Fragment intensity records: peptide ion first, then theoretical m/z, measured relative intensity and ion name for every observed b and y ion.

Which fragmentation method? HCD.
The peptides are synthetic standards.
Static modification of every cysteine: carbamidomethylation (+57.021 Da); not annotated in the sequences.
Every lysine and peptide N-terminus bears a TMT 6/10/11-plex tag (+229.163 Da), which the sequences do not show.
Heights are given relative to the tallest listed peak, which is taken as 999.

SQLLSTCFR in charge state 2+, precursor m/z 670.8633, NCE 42
-----
175.119   759 = y1
317.202   390 = b1
322.187   160 = y2
445.261   849 = b2
482.218   140 = y3
558.345   999 = b3
583.266   80 = y4
670.298   170 = y5
758.461   250 = b5
783.382   280 = y6
859.509   160 = b6
896.466   180 = y7
1024.524   180 = y8
1166.608   110 = b8
-----

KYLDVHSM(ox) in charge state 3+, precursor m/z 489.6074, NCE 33
-----
166.053   60 = y1
253.085   150 = y2
294.218   10 = b1++
375.749   10 = b2++
390.144   30 = y3
432.291   20 = b3++
489.213   50 = y4
489.805   999 = b4++
539.339   400 = b5++
607.869   130 = b6++
651.385   20 = b7++
978.602   20 = b4
1077.671   30 = b5
-----

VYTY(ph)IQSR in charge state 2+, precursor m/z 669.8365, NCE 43
-----
175.119   999 = y1
262.151   519 = y2
329.239   989 = b1
390.210   210 = y3
492.302   480 = b2
503.294   120 = y4
593.350   619 = b3
746.323   80 = y5
836.379   400 = b4
847.371   120 = y6
949.463   100 = b5
1010.434   280 = y7
1077.522   30 = b6
-----

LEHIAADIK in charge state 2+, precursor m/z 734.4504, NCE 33
-----
343.254   320 = b1
376.276   450 = y1
472.297   569 = b2
489.360   999 = y2
498.806   40 = y7++
604.387   160 = y3
609.356   579 = b3
675.424   280 = y4
722.440   450 = b4
746.461   759 = y5
793.477   190 = b5
859.545   270 = y6
864.514   80 = b6
979.541   500 = b7
996.604   290 = y7
1092.625   100 = b8
1125.646   140 = y8
-----

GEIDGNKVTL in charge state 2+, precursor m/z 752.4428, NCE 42
-----
233.150   20 = y2
287.192   250 = b1
416.234   839 = b2
529.318   340 = b3
586.837   390 = b7++
636.372   140 = b8++
644.345   999 = b4
686.895   60 = b9++
689.476   100 = y4
701.367   90 = b5
803.519   30 = y5
815.410   250 = b6
860.540   260 = y6
975.567   80 = y7
1088.651   80 = y8
1172.668   20 = b7
1217.694   30 = y9
-----

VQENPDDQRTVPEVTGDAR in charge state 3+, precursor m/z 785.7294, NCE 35
-----
175.119   110 = y1
246.156   999 = y2
329.239   120 = b1
422.712   20 = y8++
457.297   80 = b2
519.252   20 = y5
586.340   90 = b3
618.321   50 = y6
656.328   80 = b9++
664.849   410 = y12++
700.383   150 = b4
706.852   20 = b10++
722.363   90 = y13++
747.363   20 = y7
756.386   40 = b11++
828.403   30 = y15++
844.416   160 = y8
869.434   60 = b13++
885.424   20 = y16++
912.462   110 = b6
918.968   20 = b14++
943.484   30 = y9
949.946   10 = y17++
969.492   10 = b15++
1013.975   20 = y18++
1027.489   250 = b7
1044.532   50 = y10
1055.516   200 = b17++
1091.035   20 = b18++
1155.548   20 = b8
-----

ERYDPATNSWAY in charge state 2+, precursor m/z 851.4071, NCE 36
-----
182.081   130 = y1
253.118   60 = y2
359.213   40 = b1
439.198   10 = y3
481.251   70 = b6++
515.314   70 = b2
531.775   100 = b7++
588.796   410 = b8++
632.312   390 = b9++
640.273   10 = y5
678.377   40 = b3
725.352   80 = b10++
760.870   50 = b11++
793.404   999 = b4
890.457   10 = b5
909.410   20 = y8
961.494   50 = b6
1062.542   40 = b7
1176.585   80 = b8
1263.617   140 = b9
1449.696   10 = b10
-----

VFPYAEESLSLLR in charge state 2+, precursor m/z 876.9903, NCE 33
-----
175.119   270 = y1
288.203   150 = y2
329.239   999 = b1
476.307   789 = b2
601.403   40 = y5
639.340   60 = y11++
688.435   150 = y6
712.875   120 = y12++
736.423   90 = b4
807.460   120 = b5
817.478   130 = y7
936.503   100 = b6
946.520   40 = y8
1017.557   120 = y9
1065.545   90 = b7
1152.578   40 = b8
1180.621   50 = y10
1265.661   40 = b9
1277.674   629 = y11
1424.742   410 = y12
1578.862   30 = b12
-----